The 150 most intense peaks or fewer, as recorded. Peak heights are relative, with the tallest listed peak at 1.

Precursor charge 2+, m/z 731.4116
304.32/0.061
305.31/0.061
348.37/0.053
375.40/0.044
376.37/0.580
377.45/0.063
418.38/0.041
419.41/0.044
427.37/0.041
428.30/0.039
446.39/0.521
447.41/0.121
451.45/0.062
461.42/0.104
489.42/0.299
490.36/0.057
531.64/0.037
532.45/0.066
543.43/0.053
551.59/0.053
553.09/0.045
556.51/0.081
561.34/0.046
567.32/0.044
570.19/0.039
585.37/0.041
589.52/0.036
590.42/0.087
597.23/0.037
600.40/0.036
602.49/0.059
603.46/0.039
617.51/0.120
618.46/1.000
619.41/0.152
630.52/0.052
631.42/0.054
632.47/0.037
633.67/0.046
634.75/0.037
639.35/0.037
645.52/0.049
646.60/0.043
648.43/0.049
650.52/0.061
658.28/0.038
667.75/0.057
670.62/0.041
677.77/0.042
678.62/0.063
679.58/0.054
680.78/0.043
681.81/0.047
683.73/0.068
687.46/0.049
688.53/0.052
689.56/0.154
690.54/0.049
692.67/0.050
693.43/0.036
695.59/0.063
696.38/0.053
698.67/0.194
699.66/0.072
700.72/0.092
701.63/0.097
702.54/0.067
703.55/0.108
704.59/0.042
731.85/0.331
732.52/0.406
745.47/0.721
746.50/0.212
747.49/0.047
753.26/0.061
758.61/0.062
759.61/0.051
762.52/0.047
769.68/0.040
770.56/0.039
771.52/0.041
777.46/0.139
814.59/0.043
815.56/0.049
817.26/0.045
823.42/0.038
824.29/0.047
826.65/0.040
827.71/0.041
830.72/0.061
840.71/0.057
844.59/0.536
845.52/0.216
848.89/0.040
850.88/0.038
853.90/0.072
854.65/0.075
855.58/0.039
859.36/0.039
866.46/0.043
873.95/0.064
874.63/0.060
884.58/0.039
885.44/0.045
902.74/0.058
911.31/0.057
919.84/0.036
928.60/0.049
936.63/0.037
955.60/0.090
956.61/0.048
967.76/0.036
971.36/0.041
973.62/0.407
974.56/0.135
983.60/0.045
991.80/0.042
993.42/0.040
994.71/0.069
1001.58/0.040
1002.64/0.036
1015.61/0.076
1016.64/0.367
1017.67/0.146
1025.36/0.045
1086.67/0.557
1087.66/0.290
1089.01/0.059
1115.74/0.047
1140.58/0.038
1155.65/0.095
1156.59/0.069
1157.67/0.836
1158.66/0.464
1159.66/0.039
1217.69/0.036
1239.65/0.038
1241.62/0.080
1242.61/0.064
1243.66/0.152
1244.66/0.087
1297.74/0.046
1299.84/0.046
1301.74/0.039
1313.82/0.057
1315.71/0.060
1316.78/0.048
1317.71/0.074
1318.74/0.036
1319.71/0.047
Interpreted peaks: a1 = 348.37 | b1 = 376.37 | b1 isotope = 377.45 | y4 = 446.39 | y4 isotope = 447.41 | a2 = 461.42 | b2 = 489.42 | b2 isotope = 490.36 | y5 = 561.34 | a3 = 590.42 | b3 = 618.46 | b3 isotope = 619.41 | y6-17 = 631.42 | y6 = 648.43 | a4 = 689.56 | y7 = 745.47 | y7 isotope = 746.50 | b5 = 814.59 | y8 = 844.59 | y8 isotope = 845.52 | y9-18 = 955.60 | y9 = 973.62 | y9 isotope = 974.56 | b7 = 1016.64 | b7 isotope = 1017.67 | y10 = 1086.67 | y10 isotope = 1087.66 | b8 = 1115.74
Proposed sequence: [iTRAQ8plex]-ALEVPSDVTAR
Confidence: confident, 99%
Alternatives: none found
Modifications: an iTRAQ 8-plex tag on the N-terminus
Molecular formula: C56[13C]7H108N17[15N]O21
Monoisotopic mass: 1460.8142 Da
Matched intensity: 46%
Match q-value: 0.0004
Protein: Growth factor receptor-bound protein 14 (Grb14, O88900)
Residues the ladder does not order: T9-R11

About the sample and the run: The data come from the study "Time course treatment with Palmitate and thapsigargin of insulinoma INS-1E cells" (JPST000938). The origin of the sample is Rattus rattus. Peptides were generated by digestion with trypsin. Spectra were recorded on LTQ Orbitrap Velos using CID fragmentation. Fragment tolerance: 0.5 m/z.